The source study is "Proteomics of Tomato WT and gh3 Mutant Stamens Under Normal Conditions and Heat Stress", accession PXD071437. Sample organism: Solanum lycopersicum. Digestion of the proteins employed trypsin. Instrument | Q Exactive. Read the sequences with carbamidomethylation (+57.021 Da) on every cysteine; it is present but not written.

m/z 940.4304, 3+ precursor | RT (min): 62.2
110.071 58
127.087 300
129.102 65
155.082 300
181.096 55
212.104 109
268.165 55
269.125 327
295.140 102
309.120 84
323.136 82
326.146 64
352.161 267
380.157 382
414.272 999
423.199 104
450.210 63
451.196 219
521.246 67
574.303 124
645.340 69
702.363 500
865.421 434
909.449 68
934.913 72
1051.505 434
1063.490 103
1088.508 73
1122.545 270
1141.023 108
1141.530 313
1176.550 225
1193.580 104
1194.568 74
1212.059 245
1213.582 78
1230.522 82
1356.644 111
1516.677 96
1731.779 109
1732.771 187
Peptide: GPNGAAAGVGAQHSQCYAAWYGACPGLK
Confidence in the match: 99%
PTMs: only the fixed ones | Formula: C122H179N37O37S2 | Mass error: -0.4 ppm | Backbone bonds with an ion: 17 of 27 | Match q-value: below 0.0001 | Source protein: Pyruvate dehydrogenase E1 component subunit beta (LOC101266731, A0A3Q7HV38) | Precursor neutral mass: 2818.269 Da | Order taken from the database: G1-P2, G8-Q12, S14-Q15, P25-K28
Fragment ions: 414.272: y4 | 574.303: y5 | 645.340: y6 | 702.363: y7 | 865.421: y8 | 1051.505: y9 | 1122.545: y10 | 1193.580: y11 | 1356.644: y12 | 1516.677: y13 | 1731.779: y15 | 934.913: y16++ | 1141.023: y21++ | 1212.059: y23++ | 155.082: b2 | 269.125: b3 | 326.146: b4 | 129.102: y1-H2O | 309.120: b4-NH3 | 380.157: b5-NH3 | 450.210: b6-H2O | 451.196: b6-NH3 | 521.246: b7-H2O | 127.087: a2 | 212.104: int. PN | 268.165: int. PGL | 110.071: H immonium | 1732.771: y15 13C